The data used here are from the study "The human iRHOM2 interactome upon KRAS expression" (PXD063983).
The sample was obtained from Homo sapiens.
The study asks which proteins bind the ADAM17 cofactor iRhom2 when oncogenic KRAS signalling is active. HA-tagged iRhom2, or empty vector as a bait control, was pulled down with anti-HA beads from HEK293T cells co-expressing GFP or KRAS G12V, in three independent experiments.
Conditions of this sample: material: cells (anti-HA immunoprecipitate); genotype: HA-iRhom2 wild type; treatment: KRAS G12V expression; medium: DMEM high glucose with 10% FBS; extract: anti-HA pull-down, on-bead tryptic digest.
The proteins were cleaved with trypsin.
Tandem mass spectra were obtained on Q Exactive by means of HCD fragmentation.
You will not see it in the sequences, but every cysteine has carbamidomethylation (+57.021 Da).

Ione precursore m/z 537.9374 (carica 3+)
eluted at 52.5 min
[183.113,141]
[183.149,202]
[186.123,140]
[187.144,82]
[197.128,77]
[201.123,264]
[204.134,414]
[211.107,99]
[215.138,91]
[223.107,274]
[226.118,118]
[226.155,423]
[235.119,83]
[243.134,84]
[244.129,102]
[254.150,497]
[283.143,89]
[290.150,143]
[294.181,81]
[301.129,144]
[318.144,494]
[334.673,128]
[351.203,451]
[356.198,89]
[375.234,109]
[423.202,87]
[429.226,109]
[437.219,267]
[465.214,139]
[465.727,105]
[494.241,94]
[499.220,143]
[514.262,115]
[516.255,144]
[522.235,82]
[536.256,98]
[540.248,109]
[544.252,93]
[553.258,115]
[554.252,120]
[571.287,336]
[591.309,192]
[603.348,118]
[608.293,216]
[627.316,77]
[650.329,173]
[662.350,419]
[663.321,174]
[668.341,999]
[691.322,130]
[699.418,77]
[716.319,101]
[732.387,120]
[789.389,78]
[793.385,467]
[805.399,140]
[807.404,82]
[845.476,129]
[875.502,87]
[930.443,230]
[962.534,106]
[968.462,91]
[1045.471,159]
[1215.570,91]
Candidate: [+26.0157]-INFDKYHPGYFGK 0.90
Mods: an acetaldehyde adduct on the N-terminus; Calculated monoisotopic mass: 1610.7882 Da; Mass error: +1.4 ppm; Intensity explained: 44%; Order taken from the database: I1-N2, F3-K5, G12-K13
Peaks accounted for:
204.134	y2
351.203	y3
514.262	y4
571.287	y5
668.341	y6
334.673	y6++
805.399	y7
968.462	y8
254.150	b2
807.404	b6
186.123	y2-H2O
499.220	b4-NH3
627.316	b5-NH3
789.389	b6-H2O
226.155	a2
318.144	int PGY
429.226	int KYH
465.214	int PGYF
522.235	int PGYFG
544.252	int DKYH